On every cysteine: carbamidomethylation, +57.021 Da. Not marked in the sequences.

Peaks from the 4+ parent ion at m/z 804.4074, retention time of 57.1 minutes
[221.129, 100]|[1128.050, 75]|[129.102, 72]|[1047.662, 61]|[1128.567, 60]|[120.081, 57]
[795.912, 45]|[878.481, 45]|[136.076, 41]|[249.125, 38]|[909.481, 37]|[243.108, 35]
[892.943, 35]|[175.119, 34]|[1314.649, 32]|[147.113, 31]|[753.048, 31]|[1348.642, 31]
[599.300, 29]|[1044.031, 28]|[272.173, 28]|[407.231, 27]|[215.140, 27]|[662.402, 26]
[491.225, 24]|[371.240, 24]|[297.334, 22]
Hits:
1. TFNQVEIKPEMIGHYLGEFSMTYKPVR (prob. 90%)
Molecular formula: C147H224N36O41S2 | Bond coverage: 10 of 26 | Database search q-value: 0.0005 | Precursor neutral mass: 3213.600 Da
Peak assignments: F immonium at 120.08, Y immonium at 136.08, y(1) at 175.12, a(2) at 221.13, internal NQ at 243.11, b(2) at 249.13, y(3) at 371.24, b(4) at 491.23, y(5) at 662.40, y(13)²⁺ at 795.91, y(15)²⁺ at 892.94, b(18)²⁺ at 1044.03, y(19)²⁺ at 1128.05, y(9) at 1128.57, y(11) at 1314.65

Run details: The sample: organism: Turritopsis sp; material: cyst; treatment: mechanical injury. For digestion, trypsin was used. Mass spectrometer: LTQ Orbitrap. Fragmentation method: HCD.